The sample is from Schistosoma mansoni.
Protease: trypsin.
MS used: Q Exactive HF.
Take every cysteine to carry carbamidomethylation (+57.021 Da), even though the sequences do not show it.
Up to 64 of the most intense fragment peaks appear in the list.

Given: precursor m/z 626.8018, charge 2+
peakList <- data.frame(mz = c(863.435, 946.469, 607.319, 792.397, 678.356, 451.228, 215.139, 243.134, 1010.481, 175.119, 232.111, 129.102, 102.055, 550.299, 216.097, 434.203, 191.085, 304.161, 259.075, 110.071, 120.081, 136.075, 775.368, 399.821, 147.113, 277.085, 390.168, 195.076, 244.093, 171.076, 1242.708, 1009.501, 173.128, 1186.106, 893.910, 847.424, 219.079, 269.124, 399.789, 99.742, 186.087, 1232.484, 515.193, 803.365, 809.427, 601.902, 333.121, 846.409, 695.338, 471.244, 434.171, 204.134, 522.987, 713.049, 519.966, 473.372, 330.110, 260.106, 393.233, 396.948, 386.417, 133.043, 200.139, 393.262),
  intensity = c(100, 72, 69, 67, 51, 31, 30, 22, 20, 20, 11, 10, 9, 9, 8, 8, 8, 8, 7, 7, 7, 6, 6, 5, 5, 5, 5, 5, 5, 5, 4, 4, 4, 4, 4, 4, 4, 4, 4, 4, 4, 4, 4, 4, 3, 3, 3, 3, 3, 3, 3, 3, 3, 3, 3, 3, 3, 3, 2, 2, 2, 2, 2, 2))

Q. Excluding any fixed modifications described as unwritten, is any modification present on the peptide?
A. Modified: yes (oxidation on M3).

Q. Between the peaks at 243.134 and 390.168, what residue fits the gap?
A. With a residue mass of 147.035, methionine (M) with oxidation matches the gap of 147.034.

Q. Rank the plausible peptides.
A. LEM(ox)ANAGVFER [99%]

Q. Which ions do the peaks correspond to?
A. [(863.435, "y8"), (946.469, "y9-CH4SO"), (607.319, "y5"), (792.397, "y7"), (678.356, "y6"), (451.228, "y3"), (215.139, "a2"), (243.134, "b2"), (175.119, "y1"), (102.055, "imm(E)"), (550.299, "y4"), (434.203, "y3-NH3"), (191.085, "internal M(ox)A-CO"), (304.161, "y2"), (259.075, "internal EM(ox)-H2O"), (120.081, "imm(F)"), (775.368, "y7-NH3"), (277.085, "internal EM(ox)"), (390.168, "b3"), (219.079, "internal M(ox)A"), (186.087, "internal AN"), (333.121, "internal M(ox)AN"), (846.409, "y8-NH3")]

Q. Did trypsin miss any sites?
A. None.